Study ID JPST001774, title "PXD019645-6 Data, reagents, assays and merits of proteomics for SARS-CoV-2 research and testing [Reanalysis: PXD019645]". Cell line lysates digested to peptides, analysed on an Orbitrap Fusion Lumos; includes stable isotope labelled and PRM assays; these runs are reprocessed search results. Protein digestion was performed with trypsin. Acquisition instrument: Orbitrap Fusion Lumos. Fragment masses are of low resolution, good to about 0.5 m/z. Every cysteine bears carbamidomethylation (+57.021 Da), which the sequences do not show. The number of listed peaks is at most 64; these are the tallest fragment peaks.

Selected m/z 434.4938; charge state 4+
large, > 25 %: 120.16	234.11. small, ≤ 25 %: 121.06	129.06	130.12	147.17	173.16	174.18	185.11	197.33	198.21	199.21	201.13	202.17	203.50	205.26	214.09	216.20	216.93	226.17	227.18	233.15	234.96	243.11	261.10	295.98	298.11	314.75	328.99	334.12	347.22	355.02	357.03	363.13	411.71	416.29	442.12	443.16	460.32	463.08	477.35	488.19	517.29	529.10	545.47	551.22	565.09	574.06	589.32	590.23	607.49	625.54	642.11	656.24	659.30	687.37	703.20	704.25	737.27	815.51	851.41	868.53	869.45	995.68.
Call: FLGRDPKQDAFLLSK
Chance of being right: 99%
Error: -0.2 ppm | Share of listed intensity explained: 51%
Annotated peaks: 147.17 y1; 234.11 y2; 347.22 y3; 460.32 y4; 607.49 y5; 261.10 b2; 589.32 b5; 129.06 y1-H2O; 243.11 b2-H2O; 233.15 a2; 120.16 imm. F